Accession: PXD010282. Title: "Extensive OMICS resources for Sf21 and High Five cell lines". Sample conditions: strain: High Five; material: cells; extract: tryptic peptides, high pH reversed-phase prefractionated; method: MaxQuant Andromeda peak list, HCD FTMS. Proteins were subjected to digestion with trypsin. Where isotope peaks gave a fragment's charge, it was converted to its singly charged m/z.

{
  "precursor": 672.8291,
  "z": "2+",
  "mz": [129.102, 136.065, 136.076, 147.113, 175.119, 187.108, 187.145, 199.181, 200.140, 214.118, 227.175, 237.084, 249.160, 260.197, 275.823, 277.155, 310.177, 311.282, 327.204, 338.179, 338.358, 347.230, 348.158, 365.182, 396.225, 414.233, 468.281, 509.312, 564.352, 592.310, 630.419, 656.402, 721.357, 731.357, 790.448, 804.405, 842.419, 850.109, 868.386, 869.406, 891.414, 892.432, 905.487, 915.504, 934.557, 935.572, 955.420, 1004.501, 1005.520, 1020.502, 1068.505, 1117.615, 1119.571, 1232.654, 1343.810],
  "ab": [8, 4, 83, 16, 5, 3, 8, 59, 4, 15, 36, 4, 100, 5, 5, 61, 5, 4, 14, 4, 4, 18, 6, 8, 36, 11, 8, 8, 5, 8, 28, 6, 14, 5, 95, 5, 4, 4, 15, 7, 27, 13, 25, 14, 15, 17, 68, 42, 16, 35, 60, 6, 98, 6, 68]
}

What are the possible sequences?
YLLSM(ox)ENLW(diox)K (90%)

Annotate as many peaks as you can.
129.102,y1-H2O
136.076,Imm-Y
147.113,y1
249.160,a2
277.155,b2
348.158,y2-NH3
365.182,y2
592.310,y4
721.357,y5
868.386,y6
955.420,y7
1004.501,y8-CH4SO
1068.505,y8

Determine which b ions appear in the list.
b2.

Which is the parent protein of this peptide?
SUMO-activating enzyme subunit (LOC118272617, A0A2H1V9X0, Spodoptera frugiperda), residues 266 to 275; the same sequence is also encoded elsewhere (other genes: 1).